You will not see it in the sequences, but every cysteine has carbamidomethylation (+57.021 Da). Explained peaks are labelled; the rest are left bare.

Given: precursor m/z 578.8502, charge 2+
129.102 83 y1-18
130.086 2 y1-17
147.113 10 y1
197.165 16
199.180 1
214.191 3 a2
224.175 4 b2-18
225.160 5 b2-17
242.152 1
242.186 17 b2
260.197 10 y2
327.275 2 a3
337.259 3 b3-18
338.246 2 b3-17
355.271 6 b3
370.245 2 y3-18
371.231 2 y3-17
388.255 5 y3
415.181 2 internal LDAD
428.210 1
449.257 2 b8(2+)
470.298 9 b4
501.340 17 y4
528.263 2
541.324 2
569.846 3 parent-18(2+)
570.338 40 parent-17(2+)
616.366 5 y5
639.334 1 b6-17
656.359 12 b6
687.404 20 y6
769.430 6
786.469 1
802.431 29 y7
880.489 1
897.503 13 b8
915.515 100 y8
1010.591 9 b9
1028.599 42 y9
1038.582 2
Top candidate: KILDADIQLK
How sure: almost certain
Elemental formula: C52H93N13O16; Calculated mass: 1155.6863 Da; Mass error: -0.4 ppm; Matched intensity: 93%; Cleavages seen: 9 of 9; Neutral mass: 1155.686 Da; Residues the ladder does not order: none

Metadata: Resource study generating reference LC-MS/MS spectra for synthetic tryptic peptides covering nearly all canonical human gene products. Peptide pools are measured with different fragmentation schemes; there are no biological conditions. Experimental condition: run type: standard. Note that fragmentation was by HCD. No biological sample was used; the peptides were synthesised.